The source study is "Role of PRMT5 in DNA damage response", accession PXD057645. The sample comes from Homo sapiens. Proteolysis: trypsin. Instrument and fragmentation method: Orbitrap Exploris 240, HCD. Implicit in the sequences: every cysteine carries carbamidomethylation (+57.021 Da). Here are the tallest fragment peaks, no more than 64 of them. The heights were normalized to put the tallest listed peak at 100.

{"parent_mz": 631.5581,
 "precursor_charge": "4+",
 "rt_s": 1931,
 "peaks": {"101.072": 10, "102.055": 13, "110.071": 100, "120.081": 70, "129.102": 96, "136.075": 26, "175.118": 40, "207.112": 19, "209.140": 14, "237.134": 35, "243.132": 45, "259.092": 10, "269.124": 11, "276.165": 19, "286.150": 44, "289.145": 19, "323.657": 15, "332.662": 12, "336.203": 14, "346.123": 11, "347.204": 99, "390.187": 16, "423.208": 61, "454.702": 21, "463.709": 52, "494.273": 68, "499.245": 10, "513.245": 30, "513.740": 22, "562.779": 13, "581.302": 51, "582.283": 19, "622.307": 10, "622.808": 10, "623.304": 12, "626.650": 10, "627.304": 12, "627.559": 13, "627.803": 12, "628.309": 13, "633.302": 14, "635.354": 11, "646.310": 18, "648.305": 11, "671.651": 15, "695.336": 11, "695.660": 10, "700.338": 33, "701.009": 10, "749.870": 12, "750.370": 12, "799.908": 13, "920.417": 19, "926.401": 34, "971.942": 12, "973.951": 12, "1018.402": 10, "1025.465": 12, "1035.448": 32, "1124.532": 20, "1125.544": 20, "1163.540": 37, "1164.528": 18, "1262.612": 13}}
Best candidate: ERHPGSFDVVHVKDAN[Ammonia-loss]GNSFATR
How sure: tentative, 55%
Lower-ranked matches: ERHPGSFDVVHVKDANGN[Ammonia-loss]SFATR [speculative, 20%]
Neutral mass: 2522.203 Da
What each peak is (top candidate): 102.055 (a1), 110.071 (Imm-H), 120.081 (Imm-F), 175.118 (y1), 209.140 (int. VH-28), 237.134 (int. VH), 269.124 (b2-17), 276.165 (y2), 286.150 (b2), 289.145 (b5^2+), 323.657 (b6-18^2+), 332.662 (b6^2+), 336.203 (int. VVH), 347.204 (y3), 423.208 (b3), 454.702 (b8-18^2+), 463.709 (b8^2+), 494.273 (y4), 513.245 (b9^2+), 562.779 (b10^2+), 581.302 (y5), 582.283 (y11^2+), 622.307 (b11-18^2+), 622.808 (y12-18^2+), 623.304 (y12-17^2+), 627.304 (parent-17^4+), 627.559 (parent-17^4+ isotope), 646.310 (b6-18), 648.305 (b18^3+), 695.336 (y6), 700.338 (y13^2+), 701.009 (y20^3+), 749.870 (y14^2+), 750.370 (y14^2+ isotope), 920.417 (y9), 926.401 (b8), 971.942 (b18^2+), 1025.465 (b9), 1035.448 (y10), 1124.532 (b10), 1125.544 (b10 isotope), 1163.540 (y11), 1262.612 (y12)